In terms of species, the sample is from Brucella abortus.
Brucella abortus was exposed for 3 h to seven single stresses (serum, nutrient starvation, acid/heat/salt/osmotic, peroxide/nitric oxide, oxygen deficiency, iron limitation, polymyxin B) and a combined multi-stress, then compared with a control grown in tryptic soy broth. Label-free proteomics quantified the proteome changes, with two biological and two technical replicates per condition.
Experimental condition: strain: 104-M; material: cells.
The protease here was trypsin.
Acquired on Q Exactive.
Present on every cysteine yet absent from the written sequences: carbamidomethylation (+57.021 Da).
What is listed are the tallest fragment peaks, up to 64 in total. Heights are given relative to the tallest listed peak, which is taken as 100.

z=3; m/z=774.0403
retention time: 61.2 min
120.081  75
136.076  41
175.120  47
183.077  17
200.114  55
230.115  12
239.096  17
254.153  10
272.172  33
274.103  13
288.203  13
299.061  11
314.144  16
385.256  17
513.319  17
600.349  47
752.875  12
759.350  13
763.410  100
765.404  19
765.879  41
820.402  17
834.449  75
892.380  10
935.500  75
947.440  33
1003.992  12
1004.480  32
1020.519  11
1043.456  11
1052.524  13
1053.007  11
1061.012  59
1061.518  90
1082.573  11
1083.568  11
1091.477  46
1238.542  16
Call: AQNIYDRDDFFTAYSQLPR (confident)
Molecular formula: C104H150N28O33
Calculated monoisotopic mass: 2319.0920 Da
Mass error: +3.0 ppm
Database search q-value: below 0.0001
From protein: Methyltransferase type 11 domain-containing protein (BruAb1_0111, Q57FQ7)
Position in protein: 2-20
Species: Brucella abortus
Precursor neutral mass: 2319.099 Da
Annotated peaks:
120.08  imm F
136.08  imm Y
175.12  y1
183.08  b2-NH3
272.17  y2
314.14  b3
385.26  y3
513.32  y4
600.35  y5
763.41  y6
834.45  y7
935.50  y8
947.44  y15++
1003.99  y16++
1061.01  y17++
1061.52  y17++ isotope
1082.57  y9
1083.57  y9 isotope
1091.48  b9
1238.54  b10